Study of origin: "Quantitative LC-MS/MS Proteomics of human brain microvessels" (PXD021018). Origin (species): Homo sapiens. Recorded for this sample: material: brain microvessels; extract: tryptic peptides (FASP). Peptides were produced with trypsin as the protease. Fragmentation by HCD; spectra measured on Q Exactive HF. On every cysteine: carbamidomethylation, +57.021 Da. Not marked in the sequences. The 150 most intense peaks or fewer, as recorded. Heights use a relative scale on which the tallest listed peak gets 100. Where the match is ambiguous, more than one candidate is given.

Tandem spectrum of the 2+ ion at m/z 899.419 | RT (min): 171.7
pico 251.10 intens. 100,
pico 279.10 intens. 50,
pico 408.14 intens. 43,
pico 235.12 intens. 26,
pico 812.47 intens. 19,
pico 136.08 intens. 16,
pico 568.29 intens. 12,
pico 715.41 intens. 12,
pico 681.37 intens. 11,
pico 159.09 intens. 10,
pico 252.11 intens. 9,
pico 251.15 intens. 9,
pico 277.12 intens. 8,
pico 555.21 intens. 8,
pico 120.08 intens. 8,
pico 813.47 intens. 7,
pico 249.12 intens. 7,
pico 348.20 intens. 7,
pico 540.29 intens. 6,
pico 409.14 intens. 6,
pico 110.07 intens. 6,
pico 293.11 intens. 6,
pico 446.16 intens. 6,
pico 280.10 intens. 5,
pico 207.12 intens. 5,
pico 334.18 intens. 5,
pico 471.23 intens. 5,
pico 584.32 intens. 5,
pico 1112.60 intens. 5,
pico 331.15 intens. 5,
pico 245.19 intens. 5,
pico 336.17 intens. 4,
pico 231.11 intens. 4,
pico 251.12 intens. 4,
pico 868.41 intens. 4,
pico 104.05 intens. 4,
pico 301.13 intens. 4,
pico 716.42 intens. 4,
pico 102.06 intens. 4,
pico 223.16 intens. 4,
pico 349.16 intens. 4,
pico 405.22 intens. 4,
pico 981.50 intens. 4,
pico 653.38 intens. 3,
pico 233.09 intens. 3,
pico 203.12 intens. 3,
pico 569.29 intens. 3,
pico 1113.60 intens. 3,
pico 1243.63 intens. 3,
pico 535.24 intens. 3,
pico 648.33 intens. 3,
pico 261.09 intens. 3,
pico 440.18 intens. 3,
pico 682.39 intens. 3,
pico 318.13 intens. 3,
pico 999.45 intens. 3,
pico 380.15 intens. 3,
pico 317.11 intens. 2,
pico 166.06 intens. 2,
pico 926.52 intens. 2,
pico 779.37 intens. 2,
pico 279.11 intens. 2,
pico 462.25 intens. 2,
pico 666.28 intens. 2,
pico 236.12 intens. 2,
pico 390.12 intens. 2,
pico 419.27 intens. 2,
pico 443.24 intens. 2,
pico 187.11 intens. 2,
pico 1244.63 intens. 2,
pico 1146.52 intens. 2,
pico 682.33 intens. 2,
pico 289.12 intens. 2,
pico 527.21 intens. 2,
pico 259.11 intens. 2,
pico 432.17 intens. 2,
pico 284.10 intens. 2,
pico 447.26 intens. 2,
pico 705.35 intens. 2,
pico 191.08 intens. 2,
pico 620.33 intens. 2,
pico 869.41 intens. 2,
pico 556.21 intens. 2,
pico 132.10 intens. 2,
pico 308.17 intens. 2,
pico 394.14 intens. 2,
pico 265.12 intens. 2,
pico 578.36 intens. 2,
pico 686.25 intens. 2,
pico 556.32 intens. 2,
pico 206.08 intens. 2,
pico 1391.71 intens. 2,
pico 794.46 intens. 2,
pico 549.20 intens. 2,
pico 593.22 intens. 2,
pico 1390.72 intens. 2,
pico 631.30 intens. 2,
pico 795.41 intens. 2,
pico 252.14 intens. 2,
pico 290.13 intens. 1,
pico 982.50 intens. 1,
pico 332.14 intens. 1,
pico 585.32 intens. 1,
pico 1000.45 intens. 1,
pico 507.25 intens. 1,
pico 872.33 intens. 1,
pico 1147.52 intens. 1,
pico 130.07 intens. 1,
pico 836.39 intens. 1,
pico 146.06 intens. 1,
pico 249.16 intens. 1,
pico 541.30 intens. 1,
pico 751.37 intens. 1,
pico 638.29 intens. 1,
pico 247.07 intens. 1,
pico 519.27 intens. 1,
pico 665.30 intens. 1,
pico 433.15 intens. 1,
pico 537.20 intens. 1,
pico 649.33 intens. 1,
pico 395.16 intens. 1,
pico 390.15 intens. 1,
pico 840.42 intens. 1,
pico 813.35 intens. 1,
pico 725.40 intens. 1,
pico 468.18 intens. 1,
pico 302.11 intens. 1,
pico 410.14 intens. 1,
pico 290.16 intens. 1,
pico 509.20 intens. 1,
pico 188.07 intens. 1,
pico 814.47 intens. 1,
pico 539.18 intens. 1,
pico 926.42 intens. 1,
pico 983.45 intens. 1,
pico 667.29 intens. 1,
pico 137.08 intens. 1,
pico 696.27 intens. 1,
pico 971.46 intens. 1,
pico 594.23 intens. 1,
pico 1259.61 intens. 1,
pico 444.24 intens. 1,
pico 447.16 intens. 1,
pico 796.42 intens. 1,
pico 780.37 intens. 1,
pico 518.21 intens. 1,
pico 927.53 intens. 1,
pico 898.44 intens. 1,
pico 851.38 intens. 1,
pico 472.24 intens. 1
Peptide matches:
* DYEFMWNPHLGYIL [very high, 99%]
Modifications: none | Elemental formula: C87H116N18O22S | Monoisotopic mass: 1796.8232 Da | Backbone bonds with an ion: 10 of 13 | Organism: Homo sapiens | Observed mass: 1796.823 Da | Cleavage: one end was not made by the enzyme | Residues whose order the peaks leave open: D1-Y2, L10-Y12
Peak annotations: 102.06 immonium E, 104.05 immonium M, 110.07 immonium H, 120.08 immonium F, 132.10 y1, 136.08 immonium Y, 137.08 immonium Y isotope, 159.09 immonium W, 207.12 internal-PH-CO, 223.16 internal-HL-CO, 235.12 internal-PH, 236.12 internal-PH isotope, 245.19 y2, 249.12 internal-EF-CO, 251.10 a2, 251.12 internal-FM-CO, 251.15 internal-HL, 252.11 a2 isotope, 259.11 internal-EF-H2O, 261.09 b2-H2O, 265.12 internal-YE-CO, 277.12 internal-EF, 279.10 b2, 279.11 internal-FM, 280.10 b2 isotope, 290.13 internal-MW-CO, 293.11 internal-YE, 301.13 internal-WN, 308.17 internal-HLG, 318.13 internal-MW, 334.18 internal-LGY, 348.20 internal-PHL, 349.16 internal-NPH, 380.15 a3, 405.22 internal-PHLG, 408.14 b3, 409.14 b3 isotope, 432.17 internal-MWN, 440.18 internal-YEF, 447.26 y4-H2O, 462.25 internal-NPHL, 471.23 internal-HLGY, 472.24 internal-HLGY isotope, 527.21 a4, 535.24 internal-WNPH, 537.20 b4-H2O, 555.21 b4, 556.21 b4 isotope, 568.29 internal-PHLGY, 569.29 internal-PHLGY isotope, 578.36 y5, 681.37 internal-PHLGYI, 686.25 b5, 715.41 y6, 716.42 y6 isotope, 751.37 y12-H2O^2, 812.47 y7, 813.47 y7 isotope, 814.47 y7 2nd isotope, 872.33 b6, 1112.60 y9, 1113.60 y9 isotope, 1243.63 y10, 1244.63 y10 isotope